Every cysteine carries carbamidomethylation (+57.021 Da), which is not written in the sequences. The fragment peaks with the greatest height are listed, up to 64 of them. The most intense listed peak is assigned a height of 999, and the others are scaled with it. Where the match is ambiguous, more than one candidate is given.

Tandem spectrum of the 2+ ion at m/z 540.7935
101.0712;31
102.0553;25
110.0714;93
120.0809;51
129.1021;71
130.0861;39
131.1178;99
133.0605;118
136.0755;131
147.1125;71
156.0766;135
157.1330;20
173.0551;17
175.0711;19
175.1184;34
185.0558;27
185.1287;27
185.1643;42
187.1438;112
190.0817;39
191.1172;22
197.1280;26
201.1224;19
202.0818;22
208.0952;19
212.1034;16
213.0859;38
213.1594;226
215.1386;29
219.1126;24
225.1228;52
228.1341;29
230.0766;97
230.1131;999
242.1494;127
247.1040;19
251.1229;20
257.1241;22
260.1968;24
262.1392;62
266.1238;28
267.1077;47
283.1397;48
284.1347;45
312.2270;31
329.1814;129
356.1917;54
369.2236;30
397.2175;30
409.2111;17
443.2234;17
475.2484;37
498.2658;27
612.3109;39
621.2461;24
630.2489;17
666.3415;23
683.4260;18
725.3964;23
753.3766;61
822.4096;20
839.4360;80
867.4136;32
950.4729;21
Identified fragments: 156.0766 is y1+, 284.1347 is y2+, 397.2175 is y3+, 498.2658 is y4+, 612.3109 is y5+, 725.3964 is y6+, 839.4360 is y7+, 242.1494 is b2+, 356.1917 is b3+, 266.1238 is y2-H2O+, 267.1077 is y2-NH3+, 822.4096 is y7-NH3+, 950.4729 is y8-NH3+, 475.2484 is y8-H2O++, 225.1228 is b2-NH3+, 329.1814 is LNT internal, 443.2234 is NLNT internal, 101.0712 is immonium Q, 110.0714 is immonium H
Ranking:
* IQNLNTLQH (confidence 0.99)
Mods: none
Elemental formula: C46H77N15O15
Precursor mass error: +0.1 ppm
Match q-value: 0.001
Precursor neutral mass: 1079.572 Da
Specificity: one end was not made by the enzyme
Order not fixed by the main ion series: I1-Q2

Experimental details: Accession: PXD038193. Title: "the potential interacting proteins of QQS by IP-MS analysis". The origin of the sample is Arabidopsis thaliana. Recorded for this sample: material: anthers; time: flower stage 12-15; genotype: QQS overexpression (35S:QQS-Flag); extract: anti-FLAG immunoprecipitation. The digest was prepared with trypsin. Tandem mass spectra were obtained on LTQ by means of HCD fragmentation.